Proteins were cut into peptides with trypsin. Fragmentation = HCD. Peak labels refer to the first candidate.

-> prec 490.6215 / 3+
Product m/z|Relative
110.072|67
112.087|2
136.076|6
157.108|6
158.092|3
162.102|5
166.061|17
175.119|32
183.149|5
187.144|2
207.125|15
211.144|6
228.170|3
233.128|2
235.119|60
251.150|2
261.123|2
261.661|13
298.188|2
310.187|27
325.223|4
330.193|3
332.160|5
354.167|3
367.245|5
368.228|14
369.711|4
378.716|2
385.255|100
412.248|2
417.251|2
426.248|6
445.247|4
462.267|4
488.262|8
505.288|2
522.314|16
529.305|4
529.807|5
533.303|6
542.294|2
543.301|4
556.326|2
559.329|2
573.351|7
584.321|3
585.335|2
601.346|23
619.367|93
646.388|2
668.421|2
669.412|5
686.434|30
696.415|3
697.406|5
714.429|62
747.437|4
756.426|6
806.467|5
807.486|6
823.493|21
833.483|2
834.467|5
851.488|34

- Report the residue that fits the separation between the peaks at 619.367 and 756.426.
  Observed 137.059, residue mass 137.059, matched to histidine (H).

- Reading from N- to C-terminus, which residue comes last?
  R, arginine.

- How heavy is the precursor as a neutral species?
  1468.843 Da, calculated as (m/z − 1.00728) × 3.

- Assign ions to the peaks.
  m/z 175.119: y1
m/z 385.255: y3
m/z 522.314: y4
m/z 261.661: y4++
m/z 619.367: y5
m/z 310.187: y5++
m/z 756.426: y6
m/z 378.716: y6++
m/z 488.262: b4
m/z 601.346: b5
m/z 714.429: b6
m/z 851.488: b7
m/z 426.248: b7++
m/z 543.301: b9++
m/z 157.108: y1-H2O
m/z 158.092: y1-NH3
m/z 367.245: y3-H2O
m/z 368.228: y3-NH3
m/z 505.288: y4-NH3
m/z 584.321: b5-NH3
m/z 696.415: b6-H2O
m/z 697.406: b6-NH3
m/z 833.483: b7-H2O
m/z 834.467: b7-NH3
m/z 573.351: a5
m/z 686.434: a6
m/z 823.493: a7
m/z 183.149: int PL-CO
m/z 207.125: int HP-CO
m/z 211.144: int PL
m/z 233.128: int PY-CO
m/z 235.119: int HP
m/z 251.150: int LH
m/z 261.123: int PY
m/z 332.160: int PYA
m/z 445.247: int PYAL
m/z 110.072: imm. H
m/z 112.087: imm. R-NH3
m/z 136.076: imm. Y

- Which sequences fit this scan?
  - RPYALLHPHPLR 99%

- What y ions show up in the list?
  y1, y3, y4, y5 and y6.

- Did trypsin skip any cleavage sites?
  Missed sites: 0.

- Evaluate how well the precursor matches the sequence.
  theoretical_mz=490.6211; error=+0.8 ppm.